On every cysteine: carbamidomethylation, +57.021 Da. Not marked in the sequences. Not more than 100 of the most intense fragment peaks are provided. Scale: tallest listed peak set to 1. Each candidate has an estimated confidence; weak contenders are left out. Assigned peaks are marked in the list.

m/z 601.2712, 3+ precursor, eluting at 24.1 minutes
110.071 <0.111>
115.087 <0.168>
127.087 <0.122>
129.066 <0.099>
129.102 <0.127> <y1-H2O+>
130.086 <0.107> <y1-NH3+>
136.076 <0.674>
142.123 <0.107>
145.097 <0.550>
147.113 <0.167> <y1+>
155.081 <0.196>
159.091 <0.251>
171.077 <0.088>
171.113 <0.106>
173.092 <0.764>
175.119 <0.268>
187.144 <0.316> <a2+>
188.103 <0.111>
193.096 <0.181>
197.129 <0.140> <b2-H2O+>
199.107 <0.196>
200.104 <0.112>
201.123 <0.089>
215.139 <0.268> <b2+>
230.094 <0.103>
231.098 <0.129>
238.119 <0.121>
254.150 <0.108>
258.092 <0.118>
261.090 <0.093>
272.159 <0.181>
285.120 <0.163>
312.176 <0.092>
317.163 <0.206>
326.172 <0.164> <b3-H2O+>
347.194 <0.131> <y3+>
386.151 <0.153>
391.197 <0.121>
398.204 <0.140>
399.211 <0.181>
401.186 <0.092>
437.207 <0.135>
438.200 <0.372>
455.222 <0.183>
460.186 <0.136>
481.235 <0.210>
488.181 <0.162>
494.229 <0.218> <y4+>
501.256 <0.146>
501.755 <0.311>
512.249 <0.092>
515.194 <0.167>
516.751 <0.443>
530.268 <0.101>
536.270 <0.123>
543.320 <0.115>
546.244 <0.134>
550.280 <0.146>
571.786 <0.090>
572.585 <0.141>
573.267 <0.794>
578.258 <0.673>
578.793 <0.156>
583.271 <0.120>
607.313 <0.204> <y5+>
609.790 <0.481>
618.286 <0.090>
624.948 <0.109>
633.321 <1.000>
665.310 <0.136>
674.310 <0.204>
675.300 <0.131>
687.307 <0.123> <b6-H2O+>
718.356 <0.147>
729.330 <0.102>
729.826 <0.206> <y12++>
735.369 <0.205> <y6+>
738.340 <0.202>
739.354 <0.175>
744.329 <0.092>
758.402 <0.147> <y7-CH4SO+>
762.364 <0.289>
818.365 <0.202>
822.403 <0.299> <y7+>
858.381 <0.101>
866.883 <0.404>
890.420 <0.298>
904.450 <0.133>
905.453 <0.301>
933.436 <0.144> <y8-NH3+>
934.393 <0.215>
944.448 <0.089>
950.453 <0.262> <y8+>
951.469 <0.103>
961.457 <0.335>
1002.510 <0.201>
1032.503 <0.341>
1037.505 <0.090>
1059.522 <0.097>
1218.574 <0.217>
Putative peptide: LTEMETM[Oxidation]QSQLM[Oxidation]AEK (85%); LTEM[Oxidation]ETMQSQLM[Oxidation]AEK (15%)
These differ only in where the modification sits.
Modifications: oxidation on M7 and oxidation on M12; Formula: C72H124N18O29S3; Calculated mass: 1800.7944 Da; Cleavages seen: 9 of 14; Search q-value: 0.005; Organism: Rattus norvegicus; Precursor neutral mass: 1800.792 Da; Order taken from the database: L1-T2, M4-M7, A13-E14
Probably mixed in: TAVTAAGTPCQEWAAQEPHSHR (4+), giving b2+ 173.092, y1+ 175.119, b3+ 272.159, y2+ 312.176, y3+ 399.211, y4+ 536.270, y5+ 633.321, y6+ 762.364, y7+ 890.420, y8+ 961.457, y9+ 1032.503, y10+ 1218.574

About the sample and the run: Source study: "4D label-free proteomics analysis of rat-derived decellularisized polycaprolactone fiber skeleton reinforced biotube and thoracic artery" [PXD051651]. The sample under study is from Rattus norvegicus. Decellularized scaffolds trypsin-digested; peptides separated on EASY-nLC 1000 nano-UHPLC, NSI ionization, analysed label-free (4D) on Orbitrap Exploris 480. Digestion protease: trypsin. Fragmentation = HCD.